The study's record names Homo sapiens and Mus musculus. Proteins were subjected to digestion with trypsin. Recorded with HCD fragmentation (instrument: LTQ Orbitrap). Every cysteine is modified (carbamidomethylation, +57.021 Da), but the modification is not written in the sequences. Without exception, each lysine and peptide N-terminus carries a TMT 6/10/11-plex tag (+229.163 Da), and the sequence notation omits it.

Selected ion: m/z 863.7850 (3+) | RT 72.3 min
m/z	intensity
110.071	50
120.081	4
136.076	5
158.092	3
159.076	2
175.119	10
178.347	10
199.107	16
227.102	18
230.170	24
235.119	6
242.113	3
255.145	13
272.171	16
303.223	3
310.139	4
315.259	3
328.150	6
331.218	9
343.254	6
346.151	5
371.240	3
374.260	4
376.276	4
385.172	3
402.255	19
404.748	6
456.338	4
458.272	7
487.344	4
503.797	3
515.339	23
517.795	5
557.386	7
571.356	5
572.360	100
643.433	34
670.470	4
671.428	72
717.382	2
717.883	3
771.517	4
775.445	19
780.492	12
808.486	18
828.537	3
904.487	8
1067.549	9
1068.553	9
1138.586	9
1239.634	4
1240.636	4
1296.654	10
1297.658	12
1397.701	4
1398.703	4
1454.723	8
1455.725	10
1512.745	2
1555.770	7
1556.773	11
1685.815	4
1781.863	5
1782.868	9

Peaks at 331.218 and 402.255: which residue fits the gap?
Taking the difference yields 71.037, in agreement with alanine (A), residue mass 71.037.

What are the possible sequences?
TALGVHPETGTGTAYEGFLSVPR
Match probability: 99%

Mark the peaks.
175.12 (y1); 272.17 (y2); 371.24 (y3); 458.27 (y4); 571.36 (y5); 775.45 (y7); 904.49 (y8); 1067.55 (y9); 1138.59 (y10); 1239.63 (y11); 1296.65 (y12); 1397.70 (y13); 1454.72 (y14); 1555.77 (y15); 1781.86 (y17); 331.22 (b1); 402.26 (b2); 515.34 (b3); 572.36 (b4); 671.43 (b5); 808.49 (b6); 404.75 (b6++); 517.80 (b8++); 158.09 (y1-NH3); 255.15 (y2-NH3); 717.38 (b13-H2O++); 303.22 (a1); 374.26 (a2); 487.34 (a3); 643.43 (a5); 780.49 (a6); 159.08 (internal TG); 199.11 (internal PE-CO); 227.10 (internal PE); 235.12 (internal HP); 310.14 (internal PET-H2O); 328.15 (internal PET); 385.17 (internal PETG); 110.07 (H immonium); 120.08 (F immonium); 136.08 (Y immonium); 230.17 (cleaved tag); 717.88 (b13-H2O++ 13C); 1068.55 (y9 13C); 1240.64 (y11 13C); 1297.66 (y12 13C); 1398.70 (y13 13C); 1455.73 (y14 13C); 1556.77 (y15 13C); 1782.87 (y17 13C)

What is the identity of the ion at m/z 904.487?
m/z 904.487 is due to y8, that is, the last 8 residues (EGFLSVPR), charge 1+.

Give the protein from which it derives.
Serine/threonine-protein kinase MRCK gamma (CDC42BPG, Q6DT37, Homo sapiens), residues 936 to 958 (not unique: other genes encoding it, 1).